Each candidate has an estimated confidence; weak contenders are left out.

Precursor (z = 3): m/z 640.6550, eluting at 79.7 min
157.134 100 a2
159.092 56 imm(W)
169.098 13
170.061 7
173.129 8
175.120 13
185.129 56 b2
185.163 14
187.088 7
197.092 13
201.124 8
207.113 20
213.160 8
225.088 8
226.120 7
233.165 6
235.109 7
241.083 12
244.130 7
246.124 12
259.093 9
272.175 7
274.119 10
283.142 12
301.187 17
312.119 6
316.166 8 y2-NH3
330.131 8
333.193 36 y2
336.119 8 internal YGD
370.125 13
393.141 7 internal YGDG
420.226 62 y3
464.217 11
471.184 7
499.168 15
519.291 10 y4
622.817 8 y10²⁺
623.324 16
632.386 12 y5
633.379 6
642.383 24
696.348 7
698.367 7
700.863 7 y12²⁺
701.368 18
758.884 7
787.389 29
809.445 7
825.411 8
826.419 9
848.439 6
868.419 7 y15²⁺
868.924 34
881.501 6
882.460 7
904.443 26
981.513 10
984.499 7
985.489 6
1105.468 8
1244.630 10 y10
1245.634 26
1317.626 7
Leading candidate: IAYGDGVDKH[Oxidation]TDLVSWK
Assignment confidence: 0.65
Neutral mass: 1918.943 Da

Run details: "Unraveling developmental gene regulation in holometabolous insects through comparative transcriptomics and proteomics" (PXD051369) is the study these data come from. The sample comes from Bombyx mori. Experimental condition: material: whole animal; time: egg, freshly laid (white); stage: egg. Digestion: trypsin. Which instrument and fragmentation? Orbitrap Exploris 480 and HCD.